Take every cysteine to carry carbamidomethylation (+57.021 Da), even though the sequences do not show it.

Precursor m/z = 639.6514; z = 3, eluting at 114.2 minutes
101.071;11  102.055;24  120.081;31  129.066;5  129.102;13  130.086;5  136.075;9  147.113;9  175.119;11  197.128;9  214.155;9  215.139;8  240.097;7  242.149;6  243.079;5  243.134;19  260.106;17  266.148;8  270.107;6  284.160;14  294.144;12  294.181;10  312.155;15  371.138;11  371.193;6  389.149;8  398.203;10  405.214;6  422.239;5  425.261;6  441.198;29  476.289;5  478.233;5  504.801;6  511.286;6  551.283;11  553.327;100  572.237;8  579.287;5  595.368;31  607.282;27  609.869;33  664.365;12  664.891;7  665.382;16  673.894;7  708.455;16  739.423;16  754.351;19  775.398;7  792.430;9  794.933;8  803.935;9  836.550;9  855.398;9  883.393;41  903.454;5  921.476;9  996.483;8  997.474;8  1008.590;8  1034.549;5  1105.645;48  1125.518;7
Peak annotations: 101.071 = imm Q, 102.055 = imm E, 120.081 = imm F, 129.102 = y1-H2O, 130.086 = y1-NH3, 147.113 = y1, 294.181 = y2, 371.193 = internal LQ(deam)Q, 405.214 = y3-NH3, 422.239 = y3, 551.283 = y4, 579.287 = a5, 607.282 = b5, 664.365 = y5, 754.351 = b6, 775.398 = y6-NH3, 792.430 = y6, 855.398 = a7, 883.393 = b7, 903.454 = y7-H2O, 921.476 = y7, 996.483 = b8, 1034.549 = y8, 1125.518 = b9
Best match: RFSSEFELQ(deam)QLEQFK (secure)
Modified residues: deamidation on Q9
Chemical formula: C87H129N21O28
Matched intensity: 34%
Backbone bonds with an ion: 10 of 14
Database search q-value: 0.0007
Precursor neutral mass: 1915.932 Da

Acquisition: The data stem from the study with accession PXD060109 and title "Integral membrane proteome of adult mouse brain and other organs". The sample material stems from Mus musculus. The sample: genotype: wild type; material: intestine; extract: integral membrane fraction (carbonate-extracted); time: adult. For digestion, trypsin was used.